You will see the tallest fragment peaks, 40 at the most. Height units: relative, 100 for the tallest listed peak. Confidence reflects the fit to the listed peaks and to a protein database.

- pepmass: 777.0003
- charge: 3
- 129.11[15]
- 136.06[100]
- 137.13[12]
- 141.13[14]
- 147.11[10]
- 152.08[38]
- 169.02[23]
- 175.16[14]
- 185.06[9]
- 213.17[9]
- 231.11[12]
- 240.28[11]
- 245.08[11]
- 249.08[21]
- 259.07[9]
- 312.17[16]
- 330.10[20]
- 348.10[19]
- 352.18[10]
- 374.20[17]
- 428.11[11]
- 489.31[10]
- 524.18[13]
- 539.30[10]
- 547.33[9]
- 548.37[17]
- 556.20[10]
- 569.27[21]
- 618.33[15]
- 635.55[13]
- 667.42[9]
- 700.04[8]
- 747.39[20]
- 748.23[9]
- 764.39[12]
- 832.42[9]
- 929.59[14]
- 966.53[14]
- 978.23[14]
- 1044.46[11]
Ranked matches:
1) EFPALEQKDEDS(+79.97)LEEDAQR, probability 0.99
Chemical formula: C94H146N25O42P; Error: -0.2 ppm; Share of listed intensity explained: 28%; Bonds covered: 6 of 18; Species: Mus musculus; Measured neutral mass: 2327.979 Da; Stretches of unproven order: E1-E6, Q7-L13, D16-A17
Fragment ions: {"y2^2": 152.08, "y1": 175.16, "a2": 249.08, "b2-18": 259.07, "y3 or b3": 374.20, "y4": 489.31, "y13^3": 548.37, "y5": 618.33, "y6": 747.39, "y6 M+1": 748.23, "y9-98": 1044.46}

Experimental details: The material is from Mus musculus. Spectra were acquired on Orbitrap Fusion Lumos. MS2 resolution: low (0.5 m/z tolerance).